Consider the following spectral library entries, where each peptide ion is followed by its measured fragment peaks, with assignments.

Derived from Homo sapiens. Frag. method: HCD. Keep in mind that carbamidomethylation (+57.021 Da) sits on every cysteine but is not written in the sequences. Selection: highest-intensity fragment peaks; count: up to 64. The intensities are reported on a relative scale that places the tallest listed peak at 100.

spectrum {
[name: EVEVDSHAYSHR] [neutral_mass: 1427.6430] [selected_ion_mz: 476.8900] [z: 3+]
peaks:
110.073 7 [Imm-H];
129.104 4;
136.078 7 [Imm-Y];
138.093 4;
154.009 2;
155.120 4;
167.057 12;
170.317 2;
175.121 21 [y1+];
177.288 2;
183.115 100;
187.975 2;
189.087 3;
201.126 53 [a2+];
211.110 28 [b2-H2O+];
221.087 4;
225.045 4;
225.100 7 [internal SH];
229.121 14 [b2+];
232.063 5;
239.098 27;
295.106 25;
299.065 12;
369.125 22;
385.694 23 [y6++];
394.852 13;
395.520 4;
399.214 13 [y3+];
429.210 40 [y7++];
453.971 7;
454.977 41;
464.968 4;
465.959 5;
486.724 79 [y8++];
495.839 29;
536.258 42 [y9++];
550.234 4;
562.281 37 [y4+];
591.774 53 [y10-H2O++];
600.780 37 [y10++];
621.280 6;
633.319 41 [y5+];
770.375 15 [y6+];
840.232 4;
1060.038 5;
1100.456 4;
1168.822 5;
1290.896 4;
1354.149 5
}
ID confidence: 0.99

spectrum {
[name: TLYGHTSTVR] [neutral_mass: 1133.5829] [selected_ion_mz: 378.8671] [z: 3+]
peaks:
110.071 29 [Imm-H];
123.940 3;
129.052 14;
129.102 5;
136.076 19 [Imm-Y];
142.122 2;
143.118 8;
147.113 1;
158.092 2 [y1-NH3+];
167.092 5 [internal GH-CO];
169.133 2;
171.149 7;
175.119 11 [y1+];
178.061 2;
187.144 100 [a2+];
195.087 13 [internal GH];
199.145 1;
207.023 1;
208.027 2;
213.993 1;
215.139 7 [b2+];
239.113 3 [internal HT];
249.159 3;
255.146 1;
272.171 4;
272.970 2;
274.185 1 [y2+];
278.122 1 [internal GHT-H2O];
285.326 1;
294.953 2;
296.136 1 [internal GHT];
298.922 1;
303.181 1;
340.141 2;
341.684 32 [y6-H2O++];
350.690 31 [y6++];
355.681 1;
358.149 9 [internal YGH];
361.683 5;
370.195 17 [y7-H2O++];
375.233 2 [y3+];
410.166 2;
447.669 1;
451.729 22 [y8-H2O++];
452.225 9;
459.197 1 [internal YGHT];
460.732 30 [y8++];
462.267 20 [y4+];
484.244 1;
517.274 5 [y9++];
519.284 2;
545.304 5 [y5-H2O+];
546.298 2;
557.303 13;
563.225 2;
563.314 56 [y5+];
573.302 4;
669.690 1;
700.367 8 [y6+];
701.381 2;
739.377 2 [y7-H2O+];
757.395 15 [y7+]
}
ID confidence: 0.99

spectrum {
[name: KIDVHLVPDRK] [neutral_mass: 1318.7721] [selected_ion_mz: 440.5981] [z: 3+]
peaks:
102.054 4;
110.071 22 [Imm-H];
120.081 5;
129.102 19 [y1-H2O+];
130.086 5 [y1-NH3+];
136.076 7;
147.113 9 [y1+];
185.165 13 [internal LV-CO];
197.166 6;
213.160 5 [internal LV];
229.118 4 [internal ID];
237.133 6 [internal VH];
249.160 4;
254.653 7;
258.150 14 [y4++];
274.664 10;
283.177 10;
288.661 16 [b5-NH3++];
290.171 8;
297.174 25 [b5++];
303.214 10 [y2+];
335.687 4;
339.719 4;
345.203 12 [b6-NH3++];
352.160 10 [internal DVH];
353.717 16 [b6++];
357.213 4 [b3+];
387.198 15;
389.752 4;
392.225 9;
395.213 14;
397.898 4 [y10+++];
403.742 6;
432.757 14 [y7++];
434.923 13 [prec-NH3+++];
456.283 6 [b4+];
465.247 10 [internal IDVH];
482.290 10 [y8++];
486.265 5;
495.838 5;
496.804 4;
498.266 6 [y4-NH3+];
508.301 4;
515.294 100 [y4+];
523.296 4;
532.800 5;
539.803 14 [y9++];
548.315 4;
565.349 4 [a5+];
576.315 14 [b5-NH3+];
578.331 4 [b10-H2O++];
579.334 10;
593.341 34 [b5+];
596.346 25 [y10++];
599.354 4;
603.849 4;
604.336 6;
614.364 29 [y5+];
631.341 6;
643.391 4;
670.368 14;
706.425 7 [b6+];
727.445 22 [y6+];
744.429 5
}
ID confidence: 0.99